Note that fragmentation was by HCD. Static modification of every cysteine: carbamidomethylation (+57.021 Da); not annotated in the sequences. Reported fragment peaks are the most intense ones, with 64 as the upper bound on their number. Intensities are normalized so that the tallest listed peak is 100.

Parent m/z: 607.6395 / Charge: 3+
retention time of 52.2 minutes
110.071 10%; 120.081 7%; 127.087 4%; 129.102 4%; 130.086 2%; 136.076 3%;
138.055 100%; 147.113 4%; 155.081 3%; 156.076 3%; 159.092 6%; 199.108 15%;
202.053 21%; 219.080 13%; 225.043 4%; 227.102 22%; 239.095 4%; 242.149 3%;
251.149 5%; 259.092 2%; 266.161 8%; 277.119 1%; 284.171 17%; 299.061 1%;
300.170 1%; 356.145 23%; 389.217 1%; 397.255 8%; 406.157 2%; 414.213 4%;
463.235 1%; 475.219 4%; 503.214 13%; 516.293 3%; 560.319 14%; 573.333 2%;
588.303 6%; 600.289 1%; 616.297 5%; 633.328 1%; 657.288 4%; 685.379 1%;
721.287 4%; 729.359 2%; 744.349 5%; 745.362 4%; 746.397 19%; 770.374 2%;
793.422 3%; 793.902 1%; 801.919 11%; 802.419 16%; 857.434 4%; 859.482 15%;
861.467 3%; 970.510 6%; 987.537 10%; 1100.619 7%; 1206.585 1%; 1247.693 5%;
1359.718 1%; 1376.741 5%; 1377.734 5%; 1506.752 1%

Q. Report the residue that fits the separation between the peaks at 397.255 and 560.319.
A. Gap: 163.064 | Match: tyrosine (Y) | Residue mass: 163.063

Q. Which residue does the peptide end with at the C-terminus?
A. Lysine, symbol K.

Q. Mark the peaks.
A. 356.145 [internal PEE], 746.397 [y5], 284.171 [y2], 802.419 [y12(2+) 13C], 859.482 [y6], 560.319 [y4], 503.214 [internal PEEF], 219.080 [b2], 801.919 [y12(2+)], 110.071 [Imm-H], 987.537 [y7], 266.161 [y2-H2O], 397.255 [y3], 120.081 [Imm-F], 1100.619 [y8], 970.510 [y7-NH3], 159.092 [Imm-W], 1377.734 [y10 13C], 616.297 [internal PEEFL], 1247.693 [y9], 1376.741 [y10], 147.113 [y1], 657.288 [b6-CH4SO], 129.102 [y1-H2O], 721.287 [b6], 414.213 [internal YLH], 155.081 [b2-CH4SO], 136.076 [Imm-Y], 406.157 [internal EEF], 130.086 [y1-NH3], 770.374 [b7-CH4SO], 389.217 [internal FLQ], 1359.718 [y10-NH3], 600.289 [internal WYLH], 463.235 [internal LWY]

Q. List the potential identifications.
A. AM(+15.99)PEEFLQLWYLHK - confident

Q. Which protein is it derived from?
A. Alpha-N-acetylneuraminide alpha-2,8-sialyltransferase (ST8SIA1, Q92185), residues 323 to 336.

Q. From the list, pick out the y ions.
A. y1, y2, y3, y4, y5, y6, y7, y8, y9, y10 and y12.